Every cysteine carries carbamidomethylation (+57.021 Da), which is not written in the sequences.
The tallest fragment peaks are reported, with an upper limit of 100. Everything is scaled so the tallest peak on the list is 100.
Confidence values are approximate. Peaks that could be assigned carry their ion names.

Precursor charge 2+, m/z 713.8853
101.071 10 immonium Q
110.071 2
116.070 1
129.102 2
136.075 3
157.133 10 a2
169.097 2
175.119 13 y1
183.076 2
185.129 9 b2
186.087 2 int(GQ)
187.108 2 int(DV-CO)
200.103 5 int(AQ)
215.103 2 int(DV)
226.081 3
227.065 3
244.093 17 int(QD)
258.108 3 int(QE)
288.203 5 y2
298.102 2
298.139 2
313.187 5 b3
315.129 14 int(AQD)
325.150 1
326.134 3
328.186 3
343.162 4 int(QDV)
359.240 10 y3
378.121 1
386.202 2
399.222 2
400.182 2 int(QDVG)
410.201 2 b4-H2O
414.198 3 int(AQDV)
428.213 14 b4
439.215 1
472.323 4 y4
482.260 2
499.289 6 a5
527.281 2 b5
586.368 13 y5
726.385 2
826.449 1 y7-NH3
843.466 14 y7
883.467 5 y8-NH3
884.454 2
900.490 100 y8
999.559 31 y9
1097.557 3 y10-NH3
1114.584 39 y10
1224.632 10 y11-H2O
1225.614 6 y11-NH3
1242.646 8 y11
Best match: LAQDVGQENLAIR, probability 99%
Mods: none
Error: -1.1 ppm
Intensity explained: 90%
Cleavages seen: 10 of 12
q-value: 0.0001
Measured neutral mass: 1425.756 Da
Stretches of unproven order: L1-A2, Q7-E8

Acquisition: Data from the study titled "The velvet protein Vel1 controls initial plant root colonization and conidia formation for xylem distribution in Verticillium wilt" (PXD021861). Sample organism: Verticillium dahliae JR2. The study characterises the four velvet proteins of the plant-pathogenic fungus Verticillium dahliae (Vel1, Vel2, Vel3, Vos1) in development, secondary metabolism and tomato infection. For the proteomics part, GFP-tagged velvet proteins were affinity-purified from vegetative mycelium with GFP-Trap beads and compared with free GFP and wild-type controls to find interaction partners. Sample details: strain: JR2; material: mycelium; medium: potato dextrose medium; time: 72 h growth; extract: GFP-Trap affinity pull-down. Protease for the digest: trypsin. The mass spectrometer used for acquisition was Q Exactive HF. The peak lists were processed by MaxQuant, which moves fragments of known charge to their 1+ m/z.